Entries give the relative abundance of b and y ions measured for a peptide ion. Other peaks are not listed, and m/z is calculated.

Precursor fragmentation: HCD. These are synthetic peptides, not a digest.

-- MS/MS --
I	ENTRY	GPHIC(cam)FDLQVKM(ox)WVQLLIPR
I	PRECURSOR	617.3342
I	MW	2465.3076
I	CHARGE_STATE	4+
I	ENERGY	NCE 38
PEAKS
498.340(100) = y4; 739.482(95) = y6; 611.424(88) = y5; 272.172(73) = y2; 385.256(49) = y3; 175.119(41) = y1; 292.140(40) = b3; 1167.562(34) = b10; 827.350(34) = b7; 1068.493(33) = b9;
940.435(20) = b8; 405.224(18) = b4; 721.850(9) = b12^2; 1295.656(7) = b11; 565.255(6) = b5; 712.324(5) = b6; 155.081(5) = b2

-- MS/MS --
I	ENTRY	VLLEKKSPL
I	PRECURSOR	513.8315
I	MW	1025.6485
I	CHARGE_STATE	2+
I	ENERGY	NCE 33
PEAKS
213.160(100) = b2; 407.755(99) = y7^2; 464.297(88) = y8^2; 814.503(88) = y7; 229.155(68) = y2; 701.419(59) = y6; 572.377(41) = y5; 444.282(30) = y4; 798.508(18) = b7; 316.187(16) = y3;
927.587(14) = y8; 455.286(12) = b4; 326.244(10) = b3; 351.213(7) = y6^2; 711.476(6) = b6; 448.284(3) = b8^2

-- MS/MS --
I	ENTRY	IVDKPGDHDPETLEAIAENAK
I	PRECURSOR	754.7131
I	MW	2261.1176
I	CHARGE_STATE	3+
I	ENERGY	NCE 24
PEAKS
643.335(100) = y12^2; 903.929(85) = y17^2; 489.238(74) = b9^2; 977.469(67) = b9; 845.436(67) = y8; 1025.490(66) = y19^2; 716.394(60) = y7; 773.873(59) = b14^2; 809.391(57) = b15^2; 532.273(44) = y5;
1285.663(43) = y12; 645.357(38) = y6; 602.286(37) = b11^2; 709.352(36) = b13^2; 1059.568(35) = y10; 652.810(34) = b12^2; 213.160(33) = b2; 958.520(27) = y9; 700.849(22) = y13^2; 865.933(22) = b16^2;
461.235(17) = y4; 328.187(17) = b3; 147.113(13) = y1; 967.976(12) = y18^2; 332.193(12) = y3; 769.378(11) = y14^2; 862.442(10) = b8; 1075.024(9) = y20^2; 725.383(9) = b7; 901.452(8) = b17^2;
1188.611(7) = y11; 965.973(7) = b18^2; 456.282(7) = b4; 218.150(6) = y2; 1400.690(5) = y13; 537.764(5) = b10^2; 1022.995(5) = b19^2; 479.764(4) = y9^2; 423.222(3) = y8^2

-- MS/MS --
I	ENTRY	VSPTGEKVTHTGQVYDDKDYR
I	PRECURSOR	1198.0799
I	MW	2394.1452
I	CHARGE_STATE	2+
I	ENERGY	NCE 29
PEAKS
338.182(100) = y2; 1105.030(68) = y19^2; 696.331(35) = y5; 581.304(32) = y4; 798.436(28) = b8; 912.947(23) = y15^2; 1258.570(21) = y10; 1597.724(20) = y13; 1359.618(19) = y11; 1148.546(18) = y20^2;
1496.676(14) = y12; 1036.542(12) = b10; 1137.590(12) = b11; 899.483(11) = b9; 974.421(10) = y7; 1699.829(9) = b16; 1696.792(9) = y14; 453.209(9) = y3; 1814.856(8) = b17; 175.119(8) = y1;
1073.490(8) = y8; 571.272(8) = b6; 1005.979(6) = y17^2; 699.367(6) = b7; 811.358(5) = y6; 1322.670(5) = b13; 1421.738(4) = b14

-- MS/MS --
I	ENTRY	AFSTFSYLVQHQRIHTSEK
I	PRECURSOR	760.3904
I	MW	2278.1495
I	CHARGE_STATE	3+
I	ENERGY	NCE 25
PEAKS
1031.029(100) = y17^2; 863.455(47) = y14^2; 936.989(41) = y15^2; 987.513(24) = y16^2; 219.113(19) = b2; 819.939(16) = y13^2; 738.408(9) = y12^2; 306.145(5) = b3; 147.113(5) = y1; 632.331(4) = y10^2;
1104.563(4) = y18^2; 568.302(3) = y9^2; 681.865(3) = y11^2; 783.397(3) = b13^2

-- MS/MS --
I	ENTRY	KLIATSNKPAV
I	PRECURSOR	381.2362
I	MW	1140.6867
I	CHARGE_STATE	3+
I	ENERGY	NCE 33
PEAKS
286.176(100) = y3; 426.307(68) = b4; 355.270(57) = b3; 118.086(56) = y1; 414.271(31) = y4; 615.346(21) = y6; 528.314(19) = y5; 189.123(15) = y2; 242.186(15) = b2; 527.355(9) = b5;
728.430(2) = b7; 477.293(2) = b9^2; 614.387(2) = b6; 856.525(2) = b8; 512.811(2) = b10^2; 716.394(2) = y7; 308.177(1) = y6^2; 428.766(1) = b8^2

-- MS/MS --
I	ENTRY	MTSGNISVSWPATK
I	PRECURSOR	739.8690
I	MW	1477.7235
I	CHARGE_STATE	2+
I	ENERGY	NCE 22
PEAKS
875.462(100) = y8; 416.250(60) = y4; 689.362(38) = y6; 1246.643(35) = y12; 604.276(24) = b6; 988.546(21) = y9; 788.430(19) = y7; 233.095(17) = b2; 602.330(14) = y5; 623.825(13) = y12^2;
1159.611(11) = y11; 1102.589(9) = y10; 491.192(9) = b5; 1063.488(8) = b10; 790.376(5) = b8; 1347.690(5) = y13; 248.160(5) = y2; 691.308(4) = b7; 147.113(4) = y1; 877.408(4) = b9;
319.198(3) = y3; 377.149(3) = b4; 320.127(2) = b3; 1332.625(2) = b13; 1231.578(1) = b12; 580.309(1) = y11^2

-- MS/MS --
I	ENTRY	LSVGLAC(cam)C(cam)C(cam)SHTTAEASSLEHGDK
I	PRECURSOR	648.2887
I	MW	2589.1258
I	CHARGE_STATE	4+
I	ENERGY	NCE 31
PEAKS
1060.925(100) = y19^2; 945.391(79) = y17^2; 1025.407(65) = y18^2; 201.123(53) = b2; 707.619(52) = y19^3; 1145.978(39) = y21^2; 785.379(34) = y7; 943.448(31) = y9; 683.940(30) = y18^3; 872.411(30) = y8;
456.220(17) = y4; 1143.528(16) = y11; 1072.491(15) = y10; 147.113(15) = y1; 698.347(14) = y6; 319.161(14) = y3; 745.314(11) = y20^3; 572.267(11) = y11^2; 764.321(11) = y21^3; 436.709(11) = y8^2;
1244.575(9) = y12; 357.213(8) = b4

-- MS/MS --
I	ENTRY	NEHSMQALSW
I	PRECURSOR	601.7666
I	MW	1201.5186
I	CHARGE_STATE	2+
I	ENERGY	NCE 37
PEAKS
205.097(100) = y1; 292.129(89) = y2; 798.320(30) = b7; 727.283(28) = b6; 468.184(24) = b4; 381.152(18) = b3; 599.224(12) = b5; 911.404(3) = b8; 244.093(1) = b2; 456.206(1) = b8^2;
399.664(1) = b7^2; 998.436(1) = b9; 300.116(1) = b5^2

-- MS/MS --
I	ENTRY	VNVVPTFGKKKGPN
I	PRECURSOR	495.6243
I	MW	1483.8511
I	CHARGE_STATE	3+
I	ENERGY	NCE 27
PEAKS
537.309(100) = y10^2; 636.377(39) = y12^2; 586.843(38) = y11^2; 693.399(31) = y13^2; 214.119(30) = b2; 313.187(12) = b3; 1073.610(6) = y10; 488.782(2) = y9^2; 438.259(2) = y8^2; 728.441(2) = y7;
287.135(1) = y3; 875.510(1) = y8; 628.380(1) = b12^2; 412.255(1) = b4; 415.230(1) = y4; 133.061(1) = y1; 543.325(1) = y5; 976.557(1) = y9; 230.114(1) = y2; 671.420(1) = y6;
1172.679(1) = y11; 364.724(1) = y7^2; 336.214(1) = y6^2

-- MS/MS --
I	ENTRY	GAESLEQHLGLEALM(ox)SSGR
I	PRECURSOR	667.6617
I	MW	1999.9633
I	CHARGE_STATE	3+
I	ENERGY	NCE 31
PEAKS
872.438(100) = y16^2; 668.331(80) = b13^2; 553.240(69) = y5; 772.380(57) = y14^2; 406.204(54) = y4; 129.066(51) = b2; 666.324(45) = y6; 828.922(42) = y15^2; 1036.509(42) = y10; 737.361(39) = y7;
866.404(38) = y8; 936.960(32) = y17^2; 643.830(32) = y12^2; 258.108(25) = b3; 345.140(18) = b4; 1149.593(16) = y11; 175.119(16) = y1; 333.666(15) = y6^2; 369.184(14) = y7^2; 1022.490(13) = b10;
319.172(12) = y3; 277.124(10) = y5^2; 707.859(10) = y13^2; 632.812(10) = b12^2; 458.225(8) = b5; 979.488(8) = y9; 1335.654(8) = b13; 1264.617(7) = b12; 490.247(7) = y9^2; 575.300(6) = y11^2;
587.267(6) = b6; 232.140(6) = y2; 568.291(6) = b11^2; 965.469(6) = b9

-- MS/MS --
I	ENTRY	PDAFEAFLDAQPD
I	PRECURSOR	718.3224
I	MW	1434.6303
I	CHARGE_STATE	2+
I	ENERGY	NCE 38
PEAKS
231.098(100) = y2; 284.124(18) = b3; 631.272(17) = b6; 560.235(11) = b5; 213.087(11) = b2; 778.341(8) = b7; 431.193(7) = b4; 134.045(4) = y1; 1006.452(4) = b9; 891.425(2) = b8

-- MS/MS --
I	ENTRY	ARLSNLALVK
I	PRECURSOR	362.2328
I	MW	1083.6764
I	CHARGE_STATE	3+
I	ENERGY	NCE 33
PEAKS
542.305(100) = b5; 147.113(53) = y1; 246.181(40) = y2; 430.302(30) = y4; 359.265(26) = y3; 428.262(18) = b4; 655.389(13) = b6; 228.146(13) = b2; 341.230(6) = b3; 726.426(3) = b7;
543.386(3) = y5; 180.136(2) = y3^2; 271.656(1) = b5^2; 214.634(1) = b4^2